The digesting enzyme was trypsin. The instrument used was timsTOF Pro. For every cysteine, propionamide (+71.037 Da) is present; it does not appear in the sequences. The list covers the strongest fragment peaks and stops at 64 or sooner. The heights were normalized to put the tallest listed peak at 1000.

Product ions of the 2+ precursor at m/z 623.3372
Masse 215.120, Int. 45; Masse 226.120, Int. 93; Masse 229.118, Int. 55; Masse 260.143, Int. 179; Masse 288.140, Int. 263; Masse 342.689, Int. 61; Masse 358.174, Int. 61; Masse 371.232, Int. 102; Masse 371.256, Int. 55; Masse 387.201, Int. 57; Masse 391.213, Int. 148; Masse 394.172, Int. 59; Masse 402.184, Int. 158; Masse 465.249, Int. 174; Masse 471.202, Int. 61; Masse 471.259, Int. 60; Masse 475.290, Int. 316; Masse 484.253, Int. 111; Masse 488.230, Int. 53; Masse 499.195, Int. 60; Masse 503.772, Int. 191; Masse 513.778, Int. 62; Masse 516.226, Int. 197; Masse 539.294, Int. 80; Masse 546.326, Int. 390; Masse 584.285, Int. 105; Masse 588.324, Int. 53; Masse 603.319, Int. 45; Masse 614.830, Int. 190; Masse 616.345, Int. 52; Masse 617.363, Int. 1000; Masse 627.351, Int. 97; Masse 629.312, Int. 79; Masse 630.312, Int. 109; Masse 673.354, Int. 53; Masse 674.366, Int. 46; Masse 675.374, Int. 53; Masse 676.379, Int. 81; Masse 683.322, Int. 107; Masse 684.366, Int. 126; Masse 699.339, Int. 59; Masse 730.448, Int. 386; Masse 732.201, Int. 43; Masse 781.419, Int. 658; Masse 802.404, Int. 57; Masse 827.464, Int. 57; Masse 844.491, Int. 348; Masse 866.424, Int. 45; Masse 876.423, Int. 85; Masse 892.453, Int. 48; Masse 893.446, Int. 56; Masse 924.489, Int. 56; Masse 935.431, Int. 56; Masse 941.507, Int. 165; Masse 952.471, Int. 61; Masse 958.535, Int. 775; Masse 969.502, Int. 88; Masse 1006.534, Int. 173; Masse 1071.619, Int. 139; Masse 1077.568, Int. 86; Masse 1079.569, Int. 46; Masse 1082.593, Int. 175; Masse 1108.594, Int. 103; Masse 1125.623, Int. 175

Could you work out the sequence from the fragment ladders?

The precursor sits at m/z 623.3372 with charge 2+, so the neutral mass is 1244.660 Da.

The y series goes from the C-terminus, and its starting value is water plus a proton (19.018):
y? 475.290: +456.272 = a gap that this step does not resolve
y? 546.326: +71.036 = A
y? 617.363: +71.037 = A
y? 730.448: +113.085 = L/I
y? 844.491: +114.043 = N
y? 958.535: +114.044 = N
y? 1071.619: +113.084 = L/I
Delta mass, final y ion to intact peptide (MH+): 174.05 = C(+71.04)

b ions read from the N-terminal end; the starting point is a proton (1.007):
b2 288.140: +287.133 = a mass that would fit C(+71.04) + L/I, or M + R, or T + W
b3 402.184: +114.044 = N
b4 516.226: +114.042 = N
b5 629.312: +113.086 = L/I

The steps fix CLNNLAA[456.272 Da], where a mass stands for residues that they leave open. I and L are not distinguished.

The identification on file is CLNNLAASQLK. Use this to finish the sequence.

- SQLK: calculated 456.270, observed 456.272
Total: 1244.655 Da calculated, 1244.660 Da from the precursor.

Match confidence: 0.99
Identified fragments: 260.143 a2, 288.140 b2, 358.174 internal AASQ, 371.232 y3-NH3, 402.184 b3, 471.259 y9-NH3++, 475.290 y4, 488.230 a4, 499.195 b4-NH3, 516.226 b4, 546.326 y5, 614.830 p-NH3++, 617.363 y6, 629.312 b5, 683.322 b6-NH3, 730.448 y7, 827.464 y8-NH3, 844.491 y8, 941.507 y9-NH3, 958.535 y9, 1071.619 y10
Likely interfering peptide: APAPQPPSLPDR [z=2] - 387.201 y3, 465.249 b5, 684.366 y6, 781.419 y7, 1006.534 y9, 1077.568 y10